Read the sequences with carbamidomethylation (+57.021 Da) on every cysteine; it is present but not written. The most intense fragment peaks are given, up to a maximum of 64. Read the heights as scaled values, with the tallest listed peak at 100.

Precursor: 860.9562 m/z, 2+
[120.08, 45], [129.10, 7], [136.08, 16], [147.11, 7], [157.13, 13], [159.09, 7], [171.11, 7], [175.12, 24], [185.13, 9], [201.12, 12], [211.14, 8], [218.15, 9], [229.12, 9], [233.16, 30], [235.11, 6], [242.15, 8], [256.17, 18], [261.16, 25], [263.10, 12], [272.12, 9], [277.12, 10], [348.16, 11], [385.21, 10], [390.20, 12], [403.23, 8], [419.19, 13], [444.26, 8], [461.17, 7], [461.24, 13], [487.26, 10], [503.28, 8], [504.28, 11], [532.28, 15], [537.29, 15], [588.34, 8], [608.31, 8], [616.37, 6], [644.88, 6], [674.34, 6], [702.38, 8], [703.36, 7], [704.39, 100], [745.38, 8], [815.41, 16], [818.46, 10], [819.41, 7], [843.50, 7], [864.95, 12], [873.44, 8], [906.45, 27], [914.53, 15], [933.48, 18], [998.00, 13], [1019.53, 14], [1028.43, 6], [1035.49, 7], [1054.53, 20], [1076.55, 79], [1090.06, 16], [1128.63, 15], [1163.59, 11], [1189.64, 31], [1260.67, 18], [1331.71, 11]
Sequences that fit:
#1 LFEAALGISDPWFVR, very strong, 99%
Chemical formula: C83H121N19O21
Calculated mass: 1719.8984 Da
Error: -0.3 ppm
Bond coverage: 10 of 14
Measured neutral mass: 1719.898 Da
Stretches of unproven order: L1-F2, P11-V14
Annotation: 120.08 [imm(F)], 157.13 [int AL-CO], 159.09 [imm(W)], 171.11 [int LG], 175.12 [y(1)], 185.13 [int AL], 201.12 [int IS], 233.16 [a(2)], 242.15 [int ALG], 256.17 [int AAL], 261.16 [b(2)], 272.12 [int EAA], 277.12 [int FE], 348.16 [int FEA], 385.21 [int EAAL], 390.20 [b(3)], 419.19 [int FEAA], 461.24 [b(4)], 504.28 [a(5)], 532.28 [b(5)], 702.38 [b(7)], 704.39 [y(5)], 819.41 [y(6)], 906.45 [y(7)], 1019.53 [y(8)], 1076.55 [y(9)], 1189.64 [y(10)], 1260.67 [y(11)], 1331.71 [y(12)]

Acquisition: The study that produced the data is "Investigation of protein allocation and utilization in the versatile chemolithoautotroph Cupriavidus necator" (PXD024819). The sample derives from Cupriavidus necator H16. The sample: strain: H16 (DSM 428); genome: GCA_000009285.2; material: whole cells; setting: chemostat steady state; medium: minimal medium, ammonium limitation (fructose carbon source); dilution rate: 0.25 per hour. For digestion, trypsin was used. The instrument in this experiment was Q Exactive HF; ions were fragmented by HCD.